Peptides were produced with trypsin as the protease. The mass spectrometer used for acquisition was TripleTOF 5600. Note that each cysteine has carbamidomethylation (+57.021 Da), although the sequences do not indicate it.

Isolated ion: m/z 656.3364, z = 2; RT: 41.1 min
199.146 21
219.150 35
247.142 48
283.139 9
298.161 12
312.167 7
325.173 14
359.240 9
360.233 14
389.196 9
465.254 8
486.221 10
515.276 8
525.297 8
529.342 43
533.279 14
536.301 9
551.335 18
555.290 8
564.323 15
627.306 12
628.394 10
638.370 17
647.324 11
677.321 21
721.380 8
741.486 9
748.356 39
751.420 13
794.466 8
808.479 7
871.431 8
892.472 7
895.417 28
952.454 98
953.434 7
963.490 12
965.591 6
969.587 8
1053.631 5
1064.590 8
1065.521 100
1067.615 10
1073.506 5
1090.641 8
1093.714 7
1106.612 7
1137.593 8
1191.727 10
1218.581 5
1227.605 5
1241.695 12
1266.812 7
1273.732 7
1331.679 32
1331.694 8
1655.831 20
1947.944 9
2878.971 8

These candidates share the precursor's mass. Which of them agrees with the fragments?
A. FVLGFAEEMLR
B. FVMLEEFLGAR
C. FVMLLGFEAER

Answer: A (FVLGFAEEMLR). b and y ions matched to peaks: 10 for A, 4 for B and 4 for C.

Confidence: confident, 99%
Marked peaks:
219.150 a2
247.142 b2
360.233 b3
533.279 y9 2+
564.323 b5
647.324 precursor-H2O 2+
677.321 y5
748.356 y6
895.417 y7
952.454 y8
1065.521 y9
1137.593 b10